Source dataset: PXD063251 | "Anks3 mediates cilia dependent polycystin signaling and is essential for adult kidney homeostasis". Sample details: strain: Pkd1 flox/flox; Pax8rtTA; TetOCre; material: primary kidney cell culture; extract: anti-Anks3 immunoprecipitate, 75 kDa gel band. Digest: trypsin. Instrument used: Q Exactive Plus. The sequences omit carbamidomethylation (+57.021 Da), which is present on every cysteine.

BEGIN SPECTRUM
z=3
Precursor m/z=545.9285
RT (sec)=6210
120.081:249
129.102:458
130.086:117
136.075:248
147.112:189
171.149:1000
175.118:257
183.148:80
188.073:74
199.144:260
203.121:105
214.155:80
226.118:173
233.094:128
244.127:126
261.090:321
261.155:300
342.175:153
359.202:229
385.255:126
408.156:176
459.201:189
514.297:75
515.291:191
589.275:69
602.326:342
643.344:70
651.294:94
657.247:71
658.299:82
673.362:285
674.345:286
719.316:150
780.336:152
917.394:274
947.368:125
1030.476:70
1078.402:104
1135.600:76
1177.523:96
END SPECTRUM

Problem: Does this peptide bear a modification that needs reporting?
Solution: The answer is no.

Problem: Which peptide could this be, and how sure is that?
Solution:
#1 VVMEFLHECMVNK (confidence 0.99)

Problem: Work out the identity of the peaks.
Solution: 147.112: y1, 261.155: y2, 651.294: y5, 780.336: y6, 917.394: y7, 459.201: y7^2, 1030.476: y8, 589.275: y9^2, 719.316: y11^2, 199.144: b2, 129.102: y1-H2O, 130.086: y1-NH3, 244.127: y2-NH3, 171.149: a2, 233.094: ME-CO internal, 261.090: ME internal, 408.156: MEF internal, 120.081: imm F

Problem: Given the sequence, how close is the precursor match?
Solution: By calculation the m/z is 545.9279, which means an error of +1.1 ppm.

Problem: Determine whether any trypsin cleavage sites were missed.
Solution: Count: 0.